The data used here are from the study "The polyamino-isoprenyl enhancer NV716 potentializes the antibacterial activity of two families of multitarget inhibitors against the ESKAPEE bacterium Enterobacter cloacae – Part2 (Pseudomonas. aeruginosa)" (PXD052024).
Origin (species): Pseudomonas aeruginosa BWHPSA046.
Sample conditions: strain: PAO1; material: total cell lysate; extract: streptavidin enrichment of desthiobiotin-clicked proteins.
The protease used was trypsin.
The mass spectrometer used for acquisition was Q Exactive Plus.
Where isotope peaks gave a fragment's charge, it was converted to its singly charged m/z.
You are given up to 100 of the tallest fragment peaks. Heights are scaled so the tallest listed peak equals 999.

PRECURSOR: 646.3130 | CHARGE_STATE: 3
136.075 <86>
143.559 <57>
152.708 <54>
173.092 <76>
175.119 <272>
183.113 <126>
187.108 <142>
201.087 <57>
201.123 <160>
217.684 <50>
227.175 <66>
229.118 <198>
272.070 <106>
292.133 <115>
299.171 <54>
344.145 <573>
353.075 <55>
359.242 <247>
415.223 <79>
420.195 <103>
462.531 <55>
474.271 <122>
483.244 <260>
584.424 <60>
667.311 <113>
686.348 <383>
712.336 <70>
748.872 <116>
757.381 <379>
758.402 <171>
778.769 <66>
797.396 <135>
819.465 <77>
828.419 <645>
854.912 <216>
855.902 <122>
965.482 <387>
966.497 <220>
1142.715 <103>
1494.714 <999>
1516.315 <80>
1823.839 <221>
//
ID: LDDVAEETVHAAPDDLAR [99%]
Monoisotopic mass: 1935.9174 Da; Error: -0.1 ppm; Backbone bonds with an ion: 12 of 17; Organism: Pseudomonas aeruginosa
Interpreted peaks: {"173.092": "int(AE-CO)", "175.119": "y1", "201.087": "int(AE)", "201.123": "a2", "229.118": "b2", "344.145": "b3", "359.242": "y3", "474.271": "y4", "483.244": "y9 2+", "686.348": "y6", "712.336": "y13 2+", "757.381": "y7", "797.396": "y15 2+", "828.419": "y8", "854.912": "y16 2+", "965.482": "y9", "1494.714": "y14", "1823.839": "y17"}